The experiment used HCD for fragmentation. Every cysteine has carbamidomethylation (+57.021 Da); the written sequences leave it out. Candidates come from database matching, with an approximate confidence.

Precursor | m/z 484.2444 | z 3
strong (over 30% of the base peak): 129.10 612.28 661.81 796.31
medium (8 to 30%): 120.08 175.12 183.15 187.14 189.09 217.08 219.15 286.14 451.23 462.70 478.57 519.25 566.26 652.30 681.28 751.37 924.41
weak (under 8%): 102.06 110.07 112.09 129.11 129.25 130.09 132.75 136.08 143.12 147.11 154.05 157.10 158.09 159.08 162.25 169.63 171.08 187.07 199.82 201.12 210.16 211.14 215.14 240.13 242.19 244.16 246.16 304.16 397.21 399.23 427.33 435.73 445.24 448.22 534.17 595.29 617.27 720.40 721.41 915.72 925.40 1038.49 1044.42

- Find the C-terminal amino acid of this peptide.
  R, arginine.

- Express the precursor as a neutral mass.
  The value is 1449.711 Da, the product of (m/z − 1.00728) and 3.

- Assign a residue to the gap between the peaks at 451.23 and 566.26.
  They sit 115.03 apart, and that matches aspartate (D) (residue mass 115.03).

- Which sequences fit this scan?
  KVGELKDDDFER [high, 99%]

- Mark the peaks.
  129.10 [VG-CO internal] | 796.31 [y6] | 612.28 [y10++] | 661.81 [y11++] | 175.12 [y1] | 451.23 [y3] | 120.08 [Imm-F] | 478.57 [precursor-NH3+++] | 681.28 [y5] | 924.41 [y7] | 566.26 [y4] | 286.14 [VGE internal] | 519.25 [y8++] | 462.70 [y7++] | 242.19 [LK internal] | 102.06 [Imm-E] | 187.07 [GE internal] | 304.16 [y2] | 129.11 [Imm-R] | 157.10 [VG internal] | 211.14 [b2-NH3] | 158.09 [y1-NH3] | 397.21 [b4-NH3] | 112.09 [Imm-R-NH3] | 399.23 [VGEL internal] | 159.08 [GE-CO internal] | 210.16 [b2-H2O]

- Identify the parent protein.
  Dual specificity mitogen-activated protein kinase kinase 2 (MAP2K2, P36507), residues 63 to 74.